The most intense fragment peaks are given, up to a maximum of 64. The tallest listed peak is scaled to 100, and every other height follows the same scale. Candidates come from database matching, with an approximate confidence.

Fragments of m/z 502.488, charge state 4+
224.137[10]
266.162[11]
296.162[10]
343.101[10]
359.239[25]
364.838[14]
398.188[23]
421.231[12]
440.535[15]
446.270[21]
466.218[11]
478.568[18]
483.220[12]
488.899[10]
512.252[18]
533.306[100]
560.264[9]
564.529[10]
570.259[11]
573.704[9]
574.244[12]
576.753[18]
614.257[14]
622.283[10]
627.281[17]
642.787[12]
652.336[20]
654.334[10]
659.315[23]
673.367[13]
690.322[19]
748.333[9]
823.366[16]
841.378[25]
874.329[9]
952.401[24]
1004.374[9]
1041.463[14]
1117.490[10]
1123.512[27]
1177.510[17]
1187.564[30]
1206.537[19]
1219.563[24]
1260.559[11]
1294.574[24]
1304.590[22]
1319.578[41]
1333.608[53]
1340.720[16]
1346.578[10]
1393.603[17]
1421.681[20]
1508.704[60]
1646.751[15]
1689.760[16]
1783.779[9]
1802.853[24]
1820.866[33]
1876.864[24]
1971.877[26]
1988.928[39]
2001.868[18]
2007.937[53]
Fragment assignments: 359.24 (y3 +LAR); 446.27 (y4 +S); 533.31 (y5 +S); 1319.58 (y11); 440.54 (y11+++); 1820.87 (y16); 952.40 (b8); 1689.76 (y15-H2O); 1802.85 (y16-H2O)
Top hit: WLSTSIPEAQWHSSLAR, carrying a calcium ion in place of two protons (+37.947 Da) at an undetermined site
Confidence in the match: doubtful
Observed mass: 2005.923 Da

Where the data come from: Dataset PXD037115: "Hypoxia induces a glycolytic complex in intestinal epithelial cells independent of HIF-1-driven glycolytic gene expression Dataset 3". The sample was taken from Homo sapiens. Sample conditions: strain: Caco-2; material: cells. Digest: trypsin. Instrument: Q Exactive. Note that fragments of known charge are reported as if singly charged.